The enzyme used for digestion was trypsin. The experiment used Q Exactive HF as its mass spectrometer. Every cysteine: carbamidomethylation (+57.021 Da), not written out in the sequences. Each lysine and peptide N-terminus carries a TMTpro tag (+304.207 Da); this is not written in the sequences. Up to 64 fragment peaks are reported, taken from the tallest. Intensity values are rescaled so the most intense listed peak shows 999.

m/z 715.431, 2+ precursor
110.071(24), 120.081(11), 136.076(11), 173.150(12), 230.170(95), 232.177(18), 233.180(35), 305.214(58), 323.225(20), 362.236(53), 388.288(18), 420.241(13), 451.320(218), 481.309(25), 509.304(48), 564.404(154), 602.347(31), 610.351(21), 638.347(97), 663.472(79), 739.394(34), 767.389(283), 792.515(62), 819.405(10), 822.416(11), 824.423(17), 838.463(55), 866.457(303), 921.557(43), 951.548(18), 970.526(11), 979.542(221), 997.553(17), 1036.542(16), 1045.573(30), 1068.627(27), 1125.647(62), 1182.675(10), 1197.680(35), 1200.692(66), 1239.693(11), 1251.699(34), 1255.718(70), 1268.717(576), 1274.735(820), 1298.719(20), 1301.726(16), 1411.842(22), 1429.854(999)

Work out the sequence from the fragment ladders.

For precursor m/z 715.431 and charge 2+: neutral mass 1428.847 Da.

y ladder (C-terminus first), start = water + proton (19.018):
y1 451.320: +432.302 = K(+304.21)
y2 564.404: +113.084 = L/I
y3 663.472: +99.068 = V
y4 792.515: +129.043 = E
y5 921.557: +129.042 = E
y6 1068.627: +147.070 = F
Taking the last y ion from MH+ leaves 361.23 = G with the terminal +304.21

b series from the N-terminal end, starting value H+ (1.007):
b1 362.236: +361.229 = G with the terminal +304.21
b2 509.304: +147.068 = F
b3 638.347: +129.043 = E
b4 767.389: +129.042 = E
b5 866.457: +99.068 = V
b6 979.542: +113.085 = L/I
The gap from the last b ion to the whole peptide (MH+, less water) is 432.30, which corresponds to K(+304.21)

The spectrum matches GFEEVIK, whose calculated mass is 1428.847 Da. The mass differences alone cannot distinguish L from I.

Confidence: 0.99
Assignments:
120.08	immonium F
305.21	intact tag
362.24	b1
451.32	y1
481.31	a2
509.30	b2
564.40	y2
610.35	a3
638.35	b3
663.47	y3
739.39	a4
767.39	b4
792.52	y4
838.46	a5
866.46	b5
921.56	y5
951.55	a6
979.54	b6
1068.63	y6
1429.85	prec